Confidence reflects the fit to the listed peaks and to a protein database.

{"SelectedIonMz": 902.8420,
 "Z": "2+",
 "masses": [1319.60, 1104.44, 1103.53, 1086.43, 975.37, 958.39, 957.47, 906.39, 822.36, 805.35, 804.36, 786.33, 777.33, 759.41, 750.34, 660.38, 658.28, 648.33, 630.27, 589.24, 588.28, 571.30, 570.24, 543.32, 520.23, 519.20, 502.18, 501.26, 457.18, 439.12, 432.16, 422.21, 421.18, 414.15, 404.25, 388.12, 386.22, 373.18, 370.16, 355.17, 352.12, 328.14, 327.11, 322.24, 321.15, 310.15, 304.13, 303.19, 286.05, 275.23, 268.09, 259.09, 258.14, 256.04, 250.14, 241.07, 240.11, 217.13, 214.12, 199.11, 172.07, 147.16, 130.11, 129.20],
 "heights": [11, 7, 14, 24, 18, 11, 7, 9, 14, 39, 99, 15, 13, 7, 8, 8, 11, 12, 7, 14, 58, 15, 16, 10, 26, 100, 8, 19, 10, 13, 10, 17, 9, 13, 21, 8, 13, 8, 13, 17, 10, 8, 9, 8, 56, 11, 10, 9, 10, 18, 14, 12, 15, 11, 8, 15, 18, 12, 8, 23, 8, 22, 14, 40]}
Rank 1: GGGSESEQS[+79.9663]EEEDEKK
Confidence: 55%
Could also be: GGGSES[+79.9663]EQSEEEDEKK (confidence 40%)
The doubt is over which residue is modified.
Protein: AP-3 complex subunit beta-2 (Ap3b2, Q9JME5); Organism: Mus musculus
Annotated peaks for the first candidate: y1-H2O+ = 129.20 | y1+ = 147.16 | b3+ = 172.07 | y2-NH3+ = 258.14 | y2+ = 275.23 | b5-H2O+ = 370.16 | y3-H2O+ = 386.22 | b5+ = 388.12 | y3+ = 404.25 | b6-H2O+ = 457.18 | y4-H2O+ = 501.26 | y4+ = 519.20 | y4+ isotope = 520.23 | y5-H2O+ = 630.27 | y5+ = 648.33 | y11-H3PO4++ = 660.38 | y6-H2O+ = 759.41 | y6+ = 777.33 | y7+ = 906.39 | y8-H3PO4+ = 975.37 | y9-H3PO4+ = 1103.53 | y9-H3PO4+ isotope = 1104.44 | y11-H3PO4+ = 1319.60

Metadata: In terms of species, the sample is from Mus musculus. MS used: Orbitrap Fusion Lumos. Fragment tolerance: 0.5 m/z.